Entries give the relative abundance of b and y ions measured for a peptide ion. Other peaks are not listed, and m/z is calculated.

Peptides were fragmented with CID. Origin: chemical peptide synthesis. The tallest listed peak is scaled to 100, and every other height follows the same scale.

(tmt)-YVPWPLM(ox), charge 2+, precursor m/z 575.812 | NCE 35
775.43,100.0%[b4] 376.19,90.0%[y3] 985.57,20.0%[b6] 492.30,17.0%[b2] 659.32,11.0%[y5]
166.05,3.0%[y1] 279.14,3.0%[y2] 872.49,2.0%[b5] 393.23,1.0%[b1] 589.35,1.0%[b3]

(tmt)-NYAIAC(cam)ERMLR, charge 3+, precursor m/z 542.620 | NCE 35
726.37,100.0%[b10(2+)] 578.31,84.8%[b3] 691.40,55.9%[b4] 507.28,47.5%[b2] 604.31,40.7%[b8(2+)]
669.83,35.6%[b9(2+)] 288.20,33.9%[y2] 524.77,33.9%[y8(2+)] 641.82,27.1%[y10(2+)] 762.43,22.0%[b5]
175.12,20.3%[y1] 344.21,16.9%[b1] 419.24,16.9%[y3] 560.29,10.2%[y9(2+)] 352.70,8.5%[y5(2+)]
468.23,8.5%[y7(2+)] 1051.51,8.5%[b7] 575.34,6.8%[y4] 704.39,6.8%[y5] 432.71,3.4%[y6(2+)]
922.47,3.4%[b6] 864.42,1.7%[y6] 935.45,1.7%[y7]

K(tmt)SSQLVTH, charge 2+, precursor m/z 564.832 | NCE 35
872.54,100.0%[b6] 487.30,56.0%[b7(2+)] 973.59,54.0%[b7] 257.12,46.0%[y2] 773.47,30.0%[b5]
532.33,27.0%[b3] 469.28,15.0%[y4] 436.77,12.0%[b6(2+)] 356.19,10.0%[y3] 387.24,10.0%[b5(2+)]
660.39,6.0%[b4] 445.30,5.0%[b2] 342.69,3.0%[y6(2+)] 299.17,1.0%[y5(2+)] 684.37,1.0%[y6]

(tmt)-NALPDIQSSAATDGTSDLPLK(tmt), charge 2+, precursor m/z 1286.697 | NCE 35
1059.62,100.0%[y8] 1513.77,92.0%[b13] 699.50,84.0%[y4] 1873.90,59.0%[b17] 740.41,56.0%[b5]
528.33,51.0%[b3] 586.41,47.0%[y3] 1832.98,34.0%[y16] 1986.98,25.0%[b18] 415.25,20.0%[b2]
1591.84,20.0%[y14] 853.50,19.0%[b6] 981.56,19.0%[b7] 1346.74,19.0%[y11] 1174.65,16.0%[y9]
1504.81,13.0%[y13] 1719.90,12.0%[y15] 376.28,9.0%[y1] 1226.66,9.0%[b10] 1297.69,9.0%[b11]
901.56,8.0%[y6] 1068.59,8.0%[b8] 1155.62,8.0%[b9] 1398.74,8.0%[b12] 1417.77,8.0%[y12]
1671.84,7.0%[b15] 814.52,5.0%[y5] 1275.70,5.0%[y10] 1002.60,4.0%[y7] 489.36,3.0%[y2]
1023.03,3.0%[y18(2+)] 1115.09,3.0%[y20(2+)] 1570.79,3.0%[b14] 916.99,2.0%[y16(2+)] 1758.87,2.0%[b16]
796.42,1.0%[y14(2+)] 1948.01,1.0%[y17]

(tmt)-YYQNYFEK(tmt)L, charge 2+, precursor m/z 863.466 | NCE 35
798.40,100.0%[b4] 1237.57,26.0%[b7] 1333.70,25.0%[y8] 489.36,23.0%[y2] 1042.58,22.0%[y6]
765.47,21.0%[y4] 393.23,19.0%[b1] 684.36,17.0%[b3] 961.46,16.0%[b5] 1170.64,16.0%[y7]
556.30,15.0%[b2] 928.53,15.0%[y5] 618.40,10.0%[y3] 1108.53,10.0%[b6]

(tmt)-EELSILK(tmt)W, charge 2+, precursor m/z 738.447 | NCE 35
636.40,100.0%[b7(2+)] 488.26,28.0%[b2] 875.56,25.0%[y5] 562.36,23.0%[y2] 675.44,23.0%[y3]
688.37,22.0%[b4] 914.54,20.0%[b6] 988.64,20.0%[y6] 601.34,17.0%[b3] 801.46,17.0%[b5]
1117.68,16.0%[y7] 359.21,12.0%[b1] 788.52,10.0%[y4] 559.34,3.0%[y7(2+)]

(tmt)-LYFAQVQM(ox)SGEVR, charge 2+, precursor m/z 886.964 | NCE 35
653.39,100.0%[b3] 951.55,100.0%[b6] 343.25,94.4%[b1] 506.32,94.4%[b2] 852.48,88.9%[b5]
724.42,77.8%[b4] 822.38,72.2%[y7] 1430.67,66.6%[y12] 1120.54,61.1%[y10] 1267.61,61.1%[y11]
274.19,55.6%[y2] 1079.61,55.6%[b7] 1499.74,50.0%[b11] 1049.50,44.5%[y9] 921.45,33.3%[y8]
547.28,27.8%[y5] 1598.81,27.8%[b12] 460.25,16.7%[y4] 694.32,16.7%[y6] 1226.64,16.7%[b8]
403.23,5.6%[y3] 1313.68,5.6%[b9]

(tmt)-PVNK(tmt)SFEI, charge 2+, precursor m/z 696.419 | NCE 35
630.87,100.0%[b7(2+)] 566.35,24.0%[b6(2+)] 492.82,14.0%[b5(2+)] 966.55,14.0%[y6] 449.30,13.0%[b4(2+)]
426.29,6.0%[b2] 540.33,6.0%[b3] 852.50,6.0%[y5] 1065.61,4.0%[y7] 426.76,2.0%[y5(2+)]
483.78,2.0%[y6(2+)] 495.24,2.0%[y4] 533.31,1.0%[y7(2+)] 897.59,1.0%[b4] 984.62,1.0%[b5]
1131.69,1.0%[b6]

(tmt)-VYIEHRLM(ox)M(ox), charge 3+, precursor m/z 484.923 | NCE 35
644.36,100.0%[b8(2+)] 436.25,56.2%[b5(2+)] 514.30,50.0%[b6(2+)] 605.39,43.8%[b3] 734.43,43.8%[b4]
360.17,37.5%[y5(2+)] 492.30,37.5%[b2] 570.84,37.5%[b7(2+)] 582.27,25.0%[y4] 719.33,25.0%[y5]
166.05,12.5%[y1] 313.09,12.5%[y2] 424.69,12.5%[y6(2+)] 329.24,6.2%[b1] 426.17,6.2%[y3]
562.77,6.2%[y8(2+)] 848.38,6.2%[y6]

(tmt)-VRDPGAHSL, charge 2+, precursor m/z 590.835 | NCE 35
581.30,100.0%[y6] 600.37,64.9%[b3] 481.77,28.6%[b7(2+)] 525.29,22.7%[b8(2+)] 825.48,7.1%[b6]
427.23,5.2%[y4] 485.34,4.5%[b2] 356.19,3.2%[y3] 413.24,1.9%[b6(2+)] 329.24,1.3%[b1]
377.72,1.3%[b5(2+)] 484.25,1.3%[y5] 754.44,1.3%[b5] 852.43,1.3%[y8] 426.72,0.6%[y8(2+)]
696.33,0.6%[y7] 697.42,0.6%[b4] 962.54,0.6%[b7]

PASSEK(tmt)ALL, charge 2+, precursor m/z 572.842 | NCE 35
507.30,100.0%[b8(2+)] 450.75,75.0%[b7(2+)] 415.23,13.0%[b6(2+)] 472.20,5.0%[b5] 673.48,5.0%[y4]
976.59,5.0%[y7] 256.13,3.0%[b3] 343.16,3.0%[b4] 802.52,3.0%[y5] 401.77,2.0%[y5(2+)]
445.28,2.0%[y6(2+)] 488.80,2.0%[y7(2+)] 524.32,2.0%[y8(2+)] 889.56,2.0%[y6] 900.50,2.0%[b7]
245.19,1.0%[y2] 829.46,1.0%[b6]

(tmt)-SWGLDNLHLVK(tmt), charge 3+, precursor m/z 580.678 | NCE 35
475.34,100.0%[y2] 588.43,60.0%[y3] 1015.54,56.0%[b7] 633.35,51.0%[b9(2+)] 376.28,41.0%[y1]
476.81,33.0%[y6(2+)] 363.25,27.0%[y4(2+)] 788.41,25.0%[b5] 902.46,23.0%[b6] 725.49,22.0%[y4]
682.88,18.0%[b10(2+)] 673.39,8.0%[b4] 619.38,7.0%[y9(2+)] 560.30,6.0%[b3] 712.42,3.0%[y10(2+)]
419.79,2.0%[y5(2+)] 503.28,2.0%[b2] 590.87,2.0%[y8(2+)] 317.20,1.0%[b1] 534.32,1.0%[y7(2+)]

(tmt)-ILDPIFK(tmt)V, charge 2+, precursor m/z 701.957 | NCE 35
571.37,100.0%[b3] 832.55,82.0%[y5] 643.42,36.0%[b7(2+)] 343.25,19.0%[b1] 456.34,15.0%[b2]
947.58,10.0%[y6] 1060.66,9.0%[y7] 622.41,8.0%[y3] 475.34,5.0%[y2] 474.29,3.0%[y6(2+)]
781.50,3.0%[b5] 668.42,2.0%[b4] 928.57,2.0%[b6] 530.83,1.0%[y7(2+)] 735.50,1.0%[y4]